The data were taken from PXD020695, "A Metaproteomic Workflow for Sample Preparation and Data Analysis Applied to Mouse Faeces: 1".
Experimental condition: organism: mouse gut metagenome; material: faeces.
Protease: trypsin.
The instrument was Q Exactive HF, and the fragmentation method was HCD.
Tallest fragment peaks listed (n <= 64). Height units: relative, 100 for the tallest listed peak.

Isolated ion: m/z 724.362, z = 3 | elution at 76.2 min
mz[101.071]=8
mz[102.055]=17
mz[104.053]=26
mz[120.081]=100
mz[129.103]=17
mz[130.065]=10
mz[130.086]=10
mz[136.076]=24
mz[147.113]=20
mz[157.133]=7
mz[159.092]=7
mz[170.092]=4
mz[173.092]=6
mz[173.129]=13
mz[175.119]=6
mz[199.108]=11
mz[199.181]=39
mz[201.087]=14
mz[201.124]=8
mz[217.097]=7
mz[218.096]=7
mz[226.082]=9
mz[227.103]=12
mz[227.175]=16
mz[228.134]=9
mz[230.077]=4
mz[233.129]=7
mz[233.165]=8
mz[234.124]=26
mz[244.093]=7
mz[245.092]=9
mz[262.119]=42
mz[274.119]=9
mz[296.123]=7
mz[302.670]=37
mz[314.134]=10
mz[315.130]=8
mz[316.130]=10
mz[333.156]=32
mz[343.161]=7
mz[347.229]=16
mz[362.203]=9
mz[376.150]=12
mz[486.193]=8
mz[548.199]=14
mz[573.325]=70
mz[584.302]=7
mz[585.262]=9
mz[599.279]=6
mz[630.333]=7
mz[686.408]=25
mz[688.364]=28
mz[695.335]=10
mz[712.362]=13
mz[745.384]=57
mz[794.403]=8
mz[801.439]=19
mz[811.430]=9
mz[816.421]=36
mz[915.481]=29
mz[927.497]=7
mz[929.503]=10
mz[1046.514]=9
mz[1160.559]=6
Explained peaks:
147.113	y1
347.229	y3
573.325	y5
686.408	y6
801.439	y7
915.481	y8
1046.514	y9
1160.559	y10
227.175	b2
584.302	b5
712.362	b6
811.430	b7
129.103	y1-H2O
130.086	y1-NH3
695.335	b6-NH3
199.181	a2
296.123	int. PES-H2O
314.134	int. PES
315.130	int. AEN
343.161	int. IDN
486.193	int. DNQQ
101.071	immonium Q
102.055	immonium E
104.053	immonium M
Suggested sequence: IIDNQQVAENMNDLPESLK (prob. 99%)
Monoisotopic mass: 2170.0576 Da | Cleavages seen: 12 of 18 | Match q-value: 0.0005 | Neutral mass: 2170.064 Da | Order not fixed by the main ion series: D3-Q5, A8-E9, P15-E16, S17-L18